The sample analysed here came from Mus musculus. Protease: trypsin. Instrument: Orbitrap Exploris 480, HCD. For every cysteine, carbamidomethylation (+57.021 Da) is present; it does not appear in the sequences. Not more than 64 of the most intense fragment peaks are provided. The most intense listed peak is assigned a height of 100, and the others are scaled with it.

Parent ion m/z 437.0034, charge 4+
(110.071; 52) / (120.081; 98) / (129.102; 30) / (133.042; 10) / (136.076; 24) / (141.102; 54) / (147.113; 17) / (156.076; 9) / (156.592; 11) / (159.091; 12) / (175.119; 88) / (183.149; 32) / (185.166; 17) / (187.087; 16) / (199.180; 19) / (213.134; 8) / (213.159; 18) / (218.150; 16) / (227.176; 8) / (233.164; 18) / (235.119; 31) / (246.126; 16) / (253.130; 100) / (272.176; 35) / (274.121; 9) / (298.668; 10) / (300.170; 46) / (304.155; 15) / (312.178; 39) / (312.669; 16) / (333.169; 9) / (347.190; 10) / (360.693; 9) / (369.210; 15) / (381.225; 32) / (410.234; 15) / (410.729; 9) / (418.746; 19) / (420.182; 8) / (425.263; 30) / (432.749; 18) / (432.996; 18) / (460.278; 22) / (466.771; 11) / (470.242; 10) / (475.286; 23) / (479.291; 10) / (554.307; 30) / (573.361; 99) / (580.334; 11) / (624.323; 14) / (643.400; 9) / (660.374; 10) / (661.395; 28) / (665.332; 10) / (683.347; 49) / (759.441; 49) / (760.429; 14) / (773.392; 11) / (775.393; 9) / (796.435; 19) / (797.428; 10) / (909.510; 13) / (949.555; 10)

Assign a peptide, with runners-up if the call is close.
KMNLHLVLIEELHR
Assignment confidence: 99%

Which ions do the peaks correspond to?
H immonium 110.071
y2 2+ 156.592
y1 175.119
y3 2+ 213.134
b5-NH3 2+ 304.155
y2 312.178
b5 2+ 312.669
y5-H2O 2+ 333.169
b6-NH3 2+ 360.693
b6 2+ 369.210
b7-NH3 2+ 410.234
b7 2+ 418.746
y3 425.263
precursor-NH3 4+ 432.749
precursor-NH3 4+ isotope 432.996
b8-NH3 2+ 466.771
b4-NH3 470.242
b8 2+ 475.286
y4 554.307
b5 624.323
y5-H2O 665.332
y5 683.347
y6 796.435
y7 909.510
b8 949.555

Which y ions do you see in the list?
y1, y2, y3, y4, y5, y6 and y7.

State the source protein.
Exocyst complex component 4 (Exoc4, O35382), residues 185 to 198.

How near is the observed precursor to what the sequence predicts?
Compared with the calculated m/z (437.0027), the error amounts to +1.5 ppm.

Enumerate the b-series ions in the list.
b5, b6, b7 and b8.